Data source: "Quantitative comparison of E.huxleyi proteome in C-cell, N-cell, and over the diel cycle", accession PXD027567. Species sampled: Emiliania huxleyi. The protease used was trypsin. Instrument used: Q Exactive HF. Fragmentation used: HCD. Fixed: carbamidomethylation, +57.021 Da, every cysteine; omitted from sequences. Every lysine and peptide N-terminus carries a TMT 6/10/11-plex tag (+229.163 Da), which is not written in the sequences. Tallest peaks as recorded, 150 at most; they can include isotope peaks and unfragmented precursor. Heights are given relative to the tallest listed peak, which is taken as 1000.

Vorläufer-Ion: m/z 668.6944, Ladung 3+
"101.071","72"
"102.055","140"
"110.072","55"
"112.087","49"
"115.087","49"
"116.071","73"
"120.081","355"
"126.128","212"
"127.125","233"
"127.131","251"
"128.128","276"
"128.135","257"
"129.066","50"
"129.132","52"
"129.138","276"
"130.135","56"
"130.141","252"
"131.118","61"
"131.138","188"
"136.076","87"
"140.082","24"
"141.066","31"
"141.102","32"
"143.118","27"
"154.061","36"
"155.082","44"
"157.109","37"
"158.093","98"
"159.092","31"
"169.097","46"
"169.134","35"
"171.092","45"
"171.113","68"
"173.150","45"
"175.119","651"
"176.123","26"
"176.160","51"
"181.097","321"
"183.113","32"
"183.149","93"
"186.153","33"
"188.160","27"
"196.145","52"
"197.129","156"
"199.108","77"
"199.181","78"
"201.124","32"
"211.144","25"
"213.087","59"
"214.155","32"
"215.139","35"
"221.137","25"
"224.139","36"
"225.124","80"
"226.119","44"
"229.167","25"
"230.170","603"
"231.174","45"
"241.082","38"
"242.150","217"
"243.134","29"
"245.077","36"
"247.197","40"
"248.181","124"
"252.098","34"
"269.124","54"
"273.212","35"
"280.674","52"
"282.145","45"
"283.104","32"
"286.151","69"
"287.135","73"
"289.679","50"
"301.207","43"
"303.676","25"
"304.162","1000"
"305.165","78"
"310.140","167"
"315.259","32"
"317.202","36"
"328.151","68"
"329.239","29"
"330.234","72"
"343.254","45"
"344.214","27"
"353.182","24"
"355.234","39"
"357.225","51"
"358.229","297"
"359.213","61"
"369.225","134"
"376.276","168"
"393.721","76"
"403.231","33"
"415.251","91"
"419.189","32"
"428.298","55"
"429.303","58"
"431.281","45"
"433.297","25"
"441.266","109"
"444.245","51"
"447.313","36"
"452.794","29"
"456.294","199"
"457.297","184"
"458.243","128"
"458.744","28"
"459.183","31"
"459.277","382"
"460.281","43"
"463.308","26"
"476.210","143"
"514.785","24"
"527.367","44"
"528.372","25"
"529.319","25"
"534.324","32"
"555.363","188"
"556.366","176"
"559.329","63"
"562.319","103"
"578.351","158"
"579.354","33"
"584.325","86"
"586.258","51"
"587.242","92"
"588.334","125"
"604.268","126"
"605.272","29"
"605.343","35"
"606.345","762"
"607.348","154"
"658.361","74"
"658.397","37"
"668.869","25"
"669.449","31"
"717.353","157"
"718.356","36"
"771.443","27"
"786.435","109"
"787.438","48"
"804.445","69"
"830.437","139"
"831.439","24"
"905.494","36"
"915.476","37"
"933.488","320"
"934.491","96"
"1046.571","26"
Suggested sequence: QTFPTELQLLQGDER
Assignment confidence: firm, 99%
Modified residues: only the fixed ones
Mass error: +4.3 ppm
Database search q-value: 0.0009
Protein's organism: Emiliania huxleyi
Annotation:
ion	m/z
y1	175.12
y2	304.16
y3	419.19
y4	476.21
y5	604.27
y6	717.35
y7	830.44
b1	358.23
b2	459.28
b3	606.35
b5	804.45
b6	933.49
b7	1046.57
y1-H2O	157.11
y1-NH3	158.09
y2-H2O	286.15
y2-NH3	287.14
y4-NH3	459.18
y5-H2O	586.26
y5-NH3	587.24
b2-H2O	441.27
b3-H2O	588.33
b5-H2O	786.44
b6-H2O	915.48
a1	330.23
a2	431.28
a3	578.35
a6	905.49
int PT-CO	171.11
int PT-H2O	181.10
int PT	199.11
int LQ-CO	214.16
int EL-CO	215.14
int EL-H2O	225.12
int LQ	242.15
int EL	243.13
int DE	245.08
int PTE-H2O	310.14
int PTE	328.15
int LQL	355.23
immonium Q	101.07
immonium E	102.06
immonium R-NH3	112.09
immonium F	120.08
intact tag	230.17
reporter	126.13
reporter	127.13
reporter	127.13
reporter	128.13
reporter	128.14
reporter	129.13
reporter	129.14
reporter	130.14
reporter	130.14
reporter	131.14
y1 iso1	176.12
intact tag iso1	231.17
y2 iso1	305.17
b2 iso1	460.28
a3 iso1	579.35
y5 iso1	605.27
b3 iso1	607.35
y6 iso1	718.36
b5-H2O iso1	787.44
y7 iso1	831.44
b6 iso1	934.49